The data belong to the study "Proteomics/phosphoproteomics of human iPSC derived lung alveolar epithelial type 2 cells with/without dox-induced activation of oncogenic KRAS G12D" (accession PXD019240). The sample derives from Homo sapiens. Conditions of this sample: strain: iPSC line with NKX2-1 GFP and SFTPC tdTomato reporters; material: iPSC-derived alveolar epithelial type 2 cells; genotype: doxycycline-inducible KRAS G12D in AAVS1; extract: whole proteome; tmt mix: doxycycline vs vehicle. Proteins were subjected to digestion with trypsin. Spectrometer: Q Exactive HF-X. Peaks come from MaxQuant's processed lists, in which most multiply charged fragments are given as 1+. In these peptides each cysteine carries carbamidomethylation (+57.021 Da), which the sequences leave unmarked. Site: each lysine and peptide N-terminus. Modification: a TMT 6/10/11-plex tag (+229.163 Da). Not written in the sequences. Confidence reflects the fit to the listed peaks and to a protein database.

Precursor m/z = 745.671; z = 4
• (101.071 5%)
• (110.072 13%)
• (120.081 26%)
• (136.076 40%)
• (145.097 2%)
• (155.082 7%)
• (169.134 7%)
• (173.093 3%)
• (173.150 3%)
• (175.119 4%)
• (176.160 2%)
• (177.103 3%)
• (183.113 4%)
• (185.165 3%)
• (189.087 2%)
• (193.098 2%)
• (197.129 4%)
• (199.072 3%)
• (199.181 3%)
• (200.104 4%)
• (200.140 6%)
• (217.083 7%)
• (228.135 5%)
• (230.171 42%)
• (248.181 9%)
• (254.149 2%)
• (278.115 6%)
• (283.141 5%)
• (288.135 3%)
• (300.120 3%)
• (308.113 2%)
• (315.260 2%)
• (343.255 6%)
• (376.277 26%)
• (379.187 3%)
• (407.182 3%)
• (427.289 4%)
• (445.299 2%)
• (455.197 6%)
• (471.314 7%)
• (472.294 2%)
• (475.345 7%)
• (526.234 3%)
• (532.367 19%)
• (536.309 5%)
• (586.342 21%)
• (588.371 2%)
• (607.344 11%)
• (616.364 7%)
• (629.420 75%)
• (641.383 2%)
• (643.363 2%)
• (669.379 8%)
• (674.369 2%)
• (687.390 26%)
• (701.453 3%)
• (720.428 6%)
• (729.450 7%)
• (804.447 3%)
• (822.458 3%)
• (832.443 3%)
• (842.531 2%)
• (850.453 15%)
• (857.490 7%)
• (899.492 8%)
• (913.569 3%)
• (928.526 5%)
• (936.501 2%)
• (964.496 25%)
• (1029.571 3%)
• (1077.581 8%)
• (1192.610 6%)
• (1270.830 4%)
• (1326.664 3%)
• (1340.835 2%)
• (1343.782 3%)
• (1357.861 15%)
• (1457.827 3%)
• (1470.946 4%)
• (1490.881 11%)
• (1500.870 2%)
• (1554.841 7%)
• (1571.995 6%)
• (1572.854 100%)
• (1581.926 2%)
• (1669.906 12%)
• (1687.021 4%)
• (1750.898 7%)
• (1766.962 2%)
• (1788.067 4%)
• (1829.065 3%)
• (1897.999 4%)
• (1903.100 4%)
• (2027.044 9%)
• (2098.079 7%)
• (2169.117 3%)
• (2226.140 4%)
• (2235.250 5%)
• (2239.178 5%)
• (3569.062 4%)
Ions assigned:
mz,ion
629.420,y4
230.171,whole tag
136.076,imm. Y
376.277,y1
687.390,b4
964.496,b6
586.342,b3
532.367,y3
1357.861,y9
850.453,b5
669.379,b4-H2O
1077.581,b7
471.314,b2
217.083,internal DT
616.364,internal SKGN
475.345,y2
155.082,internal PG
1571.995,y11
343.255,b1
278.115,internal YN
200.140,internal NL-CO
1192.610,b8
228.135,internal NL
101.071,imm. Q
1470.946,y10
1270.830,y8
1687.021,y12
1788.067,y13
427.289,internal SK-H2O
1903.100,y14
832.443,b5-H2O
822.458,a5
199.072,internal DT-H2O
913.569,y7
936.501,a6
315.260,a1
445.299,internal SK
189.087,internal DT-CO
254.149,internal PGV
1340.835,y9-NH3
Match: LQDTYNLDTDTISKGNLPGVK
Match probability: 0.99
Could also be: n/a
Formula: C123[13C]12H222N29[15N]3O42; Theoretical neutral mass: 2978.6533 Da; Explained intensity: 54%; Backbone bonds with an ion: 18 of 20; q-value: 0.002; From protein: Prolyl 4-hydroxylase subunit alpha-1 (P4HA1, P13674); Stretches of unproven order: G15-L17